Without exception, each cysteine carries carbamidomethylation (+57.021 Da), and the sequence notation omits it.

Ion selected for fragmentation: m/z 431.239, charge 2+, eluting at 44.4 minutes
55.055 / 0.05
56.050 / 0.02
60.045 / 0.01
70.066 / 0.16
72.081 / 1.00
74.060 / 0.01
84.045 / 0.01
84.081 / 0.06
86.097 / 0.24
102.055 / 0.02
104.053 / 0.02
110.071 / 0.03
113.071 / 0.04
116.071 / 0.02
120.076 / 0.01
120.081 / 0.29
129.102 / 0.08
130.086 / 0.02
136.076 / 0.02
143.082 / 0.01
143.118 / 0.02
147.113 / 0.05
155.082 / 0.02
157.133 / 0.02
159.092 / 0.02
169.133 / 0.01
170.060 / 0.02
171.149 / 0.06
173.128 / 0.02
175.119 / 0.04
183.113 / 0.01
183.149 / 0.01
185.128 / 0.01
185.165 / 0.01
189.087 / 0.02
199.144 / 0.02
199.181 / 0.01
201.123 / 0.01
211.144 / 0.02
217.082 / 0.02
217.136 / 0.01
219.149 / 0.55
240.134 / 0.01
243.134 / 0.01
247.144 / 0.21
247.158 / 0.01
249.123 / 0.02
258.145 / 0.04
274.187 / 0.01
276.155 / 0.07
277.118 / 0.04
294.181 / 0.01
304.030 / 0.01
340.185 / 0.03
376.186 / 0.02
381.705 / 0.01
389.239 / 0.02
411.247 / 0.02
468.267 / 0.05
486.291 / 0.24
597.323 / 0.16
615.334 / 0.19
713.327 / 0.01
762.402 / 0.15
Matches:
1. VFEPIEK, almost certain
Modified residues: none | Monoisotopic mass: 860.4644 Da | Matched intensity: 83% | Protein's organism: Cryptococcus neoformans | Neutral mass: 860.463 Da | Residues whose order the peaks leave open: none
Peak annotations: immonium P = 70.066, immonium V = 72.081, immonium E-H2O = 84.045, immonium K-NH3 = 84.081, immonium L/I = 86.097, immonium E = 102.055, immonium F = 120.081, y1-H2O = 129.102, y1-NH3 = 130.086, y1 = 147.113, int. PI-CO = 183.149, int. PI = 211.144, a2 = 219.149, int. IE = 243.134, b2 = 247.144, int. FE-CO = 249.123, y2-H2O = 258.145, y2 = 276.155, int. FE = 277.118, int. EPI = 340.185, b3 = 376.186, y6++ = 381.705, y3 = 389.239, y4 = 486.291, y5-H2O = 597.323, y5 = 615.334, y6 = 762.402

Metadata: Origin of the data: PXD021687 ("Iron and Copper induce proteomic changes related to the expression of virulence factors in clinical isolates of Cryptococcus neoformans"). organism=Cryptococcus neoformans VNI. Sample details: strain: clinical isolate 2807 (VNI); material: cytoplasmic protein extract of yeast cells; medium: minimal medium. Protease used: trypsin. Acquisition was done on Q Exactive HF.